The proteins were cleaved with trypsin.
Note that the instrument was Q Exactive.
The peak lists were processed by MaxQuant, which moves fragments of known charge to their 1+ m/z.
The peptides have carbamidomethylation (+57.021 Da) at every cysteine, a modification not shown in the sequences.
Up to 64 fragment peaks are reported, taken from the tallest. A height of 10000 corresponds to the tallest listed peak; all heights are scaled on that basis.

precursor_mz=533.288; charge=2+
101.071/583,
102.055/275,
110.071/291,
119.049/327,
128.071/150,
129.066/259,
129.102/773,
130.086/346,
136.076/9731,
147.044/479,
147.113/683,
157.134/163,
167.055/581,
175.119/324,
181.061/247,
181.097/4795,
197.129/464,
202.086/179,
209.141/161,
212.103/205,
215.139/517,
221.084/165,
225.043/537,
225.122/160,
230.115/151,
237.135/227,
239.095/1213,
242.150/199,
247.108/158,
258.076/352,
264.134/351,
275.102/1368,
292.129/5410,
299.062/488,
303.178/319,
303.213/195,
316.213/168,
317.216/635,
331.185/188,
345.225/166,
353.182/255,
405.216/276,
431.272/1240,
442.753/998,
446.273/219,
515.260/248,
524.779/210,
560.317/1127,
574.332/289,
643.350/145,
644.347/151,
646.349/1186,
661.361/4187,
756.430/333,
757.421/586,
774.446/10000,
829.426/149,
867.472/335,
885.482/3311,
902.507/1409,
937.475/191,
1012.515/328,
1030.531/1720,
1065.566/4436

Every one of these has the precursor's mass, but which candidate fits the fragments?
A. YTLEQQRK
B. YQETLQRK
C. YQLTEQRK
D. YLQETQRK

Answer: C, YQLTEQRK.

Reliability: 0.99
Identified fragments:
ion	m/z
Imm-Q	101.071
Imm-E	102.055
y1-H2O+	129.102
y1-NH3+	130.086
Imm-Y	136.076
y1+	147.113
int LT-H2O	197.129
int LT	215.139
int QL	242.150
a2+	264.134
b2-NH3+	275.102
b2+	292.129
y2+	303.213
y5++	331.185
b3+	405.216
y3+	431.272
y7-H2O++	442.753
int TEQR	515.260
prec-NH3++	524.779
y4+	560.317
y5-H2O+	643.350
y5+	661.361
y6-H2O+	756.430
y6-NH3+	757.421
y6+	774.446
y7-NH3+	885.482
y7+	902.507
prec+	1065.566